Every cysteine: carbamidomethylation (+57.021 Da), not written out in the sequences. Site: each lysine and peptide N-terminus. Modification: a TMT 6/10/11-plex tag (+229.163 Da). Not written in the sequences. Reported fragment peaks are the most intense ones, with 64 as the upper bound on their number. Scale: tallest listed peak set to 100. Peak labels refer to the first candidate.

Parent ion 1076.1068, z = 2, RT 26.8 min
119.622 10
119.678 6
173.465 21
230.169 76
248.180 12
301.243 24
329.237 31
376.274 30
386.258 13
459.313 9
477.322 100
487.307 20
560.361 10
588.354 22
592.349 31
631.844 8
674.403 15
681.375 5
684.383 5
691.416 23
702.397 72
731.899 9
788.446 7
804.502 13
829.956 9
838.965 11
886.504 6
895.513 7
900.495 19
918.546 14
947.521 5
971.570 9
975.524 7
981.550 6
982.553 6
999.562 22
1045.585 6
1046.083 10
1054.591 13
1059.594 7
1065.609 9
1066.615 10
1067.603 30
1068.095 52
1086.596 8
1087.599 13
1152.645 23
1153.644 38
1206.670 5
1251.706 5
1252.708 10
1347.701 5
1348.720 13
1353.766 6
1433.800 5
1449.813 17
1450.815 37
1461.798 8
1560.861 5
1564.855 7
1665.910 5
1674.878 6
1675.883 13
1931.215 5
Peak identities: 477.322 y2+ | 230.169 intact tag | 702.397 b5+ | 329.237 b1+ | 592.349 y3+ | 376.274 y1+ | 301.243 a1+ | 1152.645 y8+ | 691.416 y4+ | 999.562 b8+ | 588.354 b4+ | 487.307 b3+ | 900.495 b7+ | 1449.813 y11+ | 674.403 a5+ | 918.546 y6+ | 804.502 y5+ | 386.258 b2+ | 560.361 a4+ | 1066.615 y7+ isotope | 971.570 a8+ | 1065.609 y7+ | 459.313 a3+ | 1086.596 b9+ | 982.553 b8-H2O+ isotope | 1674.878 b14+ | 981.550 b8-H2O+ | 1347.701 b11+ | 1251.706 y9+ | 684.383 b5-H2O+
Candidate: VGTTNPTVSFNLVDTK (very high, 99%)
Modifications: only the fixed ones | Elemental formula: C90[13C]8H161N21[15N]2O30 | Calculated monoisotopic mass: 2150.1989 Da | Precursor mass error: +0.1 ppm | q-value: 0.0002 | Measured neutral mass: 2150.199 Da | Order not shown by the fragments: P6-T7

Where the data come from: This one is from Thermochaetoides thermophila. Sample conditions: strain: CGMCC 3.17990; material: mycelium; medium: CCM medium; time: 3 days growth; temperature: 30, 50 and 55 °C mixed in one TMT set; fraction: 14. Protease for the digest: trypsin. Mass spectrometer: Q Exactive Plus. Fragmentation method: HCD.